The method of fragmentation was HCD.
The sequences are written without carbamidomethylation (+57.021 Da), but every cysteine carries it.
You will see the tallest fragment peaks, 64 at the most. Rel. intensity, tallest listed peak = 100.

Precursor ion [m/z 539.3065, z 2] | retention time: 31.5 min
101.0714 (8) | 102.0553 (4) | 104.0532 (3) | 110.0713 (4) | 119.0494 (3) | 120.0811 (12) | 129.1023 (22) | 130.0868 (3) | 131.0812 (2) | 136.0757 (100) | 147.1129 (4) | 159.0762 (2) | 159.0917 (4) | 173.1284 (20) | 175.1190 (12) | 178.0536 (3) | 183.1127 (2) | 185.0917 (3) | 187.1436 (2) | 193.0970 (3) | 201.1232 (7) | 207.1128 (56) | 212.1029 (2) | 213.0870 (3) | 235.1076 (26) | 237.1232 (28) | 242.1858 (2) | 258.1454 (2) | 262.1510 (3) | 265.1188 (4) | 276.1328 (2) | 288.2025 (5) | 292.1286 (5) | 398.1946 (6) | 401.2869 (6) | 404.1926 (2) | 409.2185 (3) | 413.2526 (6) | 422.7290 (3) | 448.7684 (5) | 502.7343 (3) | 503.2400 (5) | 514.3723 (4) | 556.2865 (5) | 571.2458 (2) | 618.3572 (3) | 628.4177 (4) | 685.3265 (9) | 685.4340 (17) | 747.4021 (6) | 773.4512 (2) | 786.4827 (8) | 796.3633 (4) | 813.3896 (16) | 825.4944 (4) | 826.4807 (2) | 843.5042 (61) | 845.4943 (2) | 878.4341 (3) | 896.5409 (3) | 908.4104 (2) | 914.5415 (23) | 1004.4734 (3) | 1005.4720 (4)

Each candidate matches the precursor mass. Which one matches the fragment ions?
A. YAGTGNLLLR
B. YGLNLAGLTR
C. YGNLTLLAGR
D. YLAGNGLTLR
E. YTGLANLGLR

Choice A, YAGTGNLLLR. Count of matched b and y ions: 11 for A, 2 for B, 2 for C, 3 for D and 4 for E.

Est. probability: 99%
Peaks accounted for:
| m/z | ion |
|---|---|
| 131.0812 | int(GT-CO) |
| 136.0757 | Imm-Y |
| 159.0762 | int(GT) |
| 175.1190 | y1 |
| 207.1128 | a2 |
| 235.1076 | b2 |
| 288.2025 | y2 |
| 292.1286 | b3 |
| 401.2869 | y3 |
| 413.2526 | y8-H2O 2+ |
| 448.7684 | y9-H2O 2+ |
| 514.3723 | y4 |
| 628.4177 | y5 |
| 685.4340 | y6 |
| 786.4827 | y7 |
| 825.4944 | y8-H2O |
| 826.4807 | y8-NH3 |
| 843.5042 | y8 |
| 914.5415 | y9 |